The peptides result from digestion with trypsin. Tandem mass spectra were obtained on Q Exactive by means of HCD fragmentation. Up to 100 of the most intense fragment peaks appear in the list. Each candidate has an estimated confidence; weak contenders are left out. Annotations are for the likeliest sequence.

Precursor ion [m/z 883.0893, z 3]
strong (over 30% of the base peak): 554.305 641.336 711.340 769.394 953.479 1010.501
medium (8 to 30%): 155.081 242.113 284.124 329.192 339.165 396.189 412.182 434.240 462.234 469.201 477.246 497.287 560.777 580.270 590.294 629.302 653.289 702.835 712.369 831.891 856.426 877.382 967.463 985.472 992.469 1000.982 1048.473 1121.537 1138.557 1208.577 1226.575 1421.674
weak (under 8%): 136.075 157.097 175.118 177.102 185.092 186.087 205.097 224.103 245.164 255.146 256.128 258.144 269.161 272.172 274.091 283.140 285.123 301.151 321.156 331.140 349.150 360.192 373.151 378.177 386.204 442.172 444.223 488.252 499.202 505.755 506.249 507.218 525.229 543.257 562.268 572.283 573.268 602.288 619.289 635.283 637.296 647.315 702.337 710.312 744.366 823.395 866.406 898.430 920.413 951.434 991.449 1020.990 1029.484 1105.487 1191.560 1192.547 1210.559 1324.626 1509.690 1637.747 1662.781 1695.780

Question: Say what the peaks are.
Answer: 155.08 -> internal GP; 157.10 -> internal SP-28; 175.12 -> y1; 177.10 -> a2; 185.09 -> internal SP; 186.09 -> internal QG; 205.10 -> b2; 224.10 -> internal PGS-18; 242.11 -> internal PGS; 255.15 -> y2-17; 258.14 -> internal SGL; 272.17 -> y2; 283.14 -> internal QGP; 284.12 -> internal PGE; 321.16 -> a4; 329.19 -> y3; 331.14 -> b4-18; 339.17 -> internal PPGS; 349.15 -> b4; 386.20 -> internal SGLQ; 396.19 -> internal PGSPG; 412.18 -> internal PGEQ; 434.24 -> a5; 444.22 -> b5-18; 462.23 -> b5; 469.20 -> internal PGEQG; 477.25 -> y11(2+); 497.29 -> y5; 505.76 -> y12(2+); 525.23 -> internal PGSPGE; 554.31 -> y6; 560.78 -> y13-18(2+); 572.28 -> b6-18; 573.27 -> b6-17; 590.29 -> b6; 629.30 -> b7-18; 641.34 -> y7; 647.32 -> b7; 702.34 -> y16-18(2+); 702.84 -> y16-17(2+); 711.34 -> y16(2+); 712.37 -> y8; 744.37 -> b8; 769.39 -> y9; 831.89 -> y19(2+); 856.43 -> y10; 866.41 -> y20-18(2+); 953.48 -> y11; 967.46 -> b11-18; 985.47 -> b11; 992.47 -> y23-17(2+); 1000.98 -> y23(2+); 1010.50 -> y12; 1029.48 -> y24(2+); 1121.54 -> b13-18; 1138.56 -> y13; 1208.58 -> b14-18; 1226.58 -> b14; 1324.63 -> y15; 1421.67 -> y16; 1509.69 -> b17; 1637.75 -> b18; 1662.78 -> y19

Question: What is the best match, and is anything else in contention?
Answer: GFSGLQGPPGSPGSPGEQGPSGASGPAGPR (prob. 0.99)

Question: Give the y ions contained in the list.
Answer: y1, y2, y3, y5, y6, y7, y8, y9, y10, y11, y12, y13, y15, y16, y19, y23 and y24.

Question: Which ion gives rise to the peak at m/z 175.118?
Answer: Peak m/z 175.118 -> y1: the last residue (R), charge 1+.

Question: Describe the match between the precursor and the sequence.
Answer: Error in ppm: +1.4 (calculated m/z 883.0880).

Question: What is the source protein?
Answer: Collagen alpha-1(I) chain (Col1a1, P11087), residues 1101 to 1130.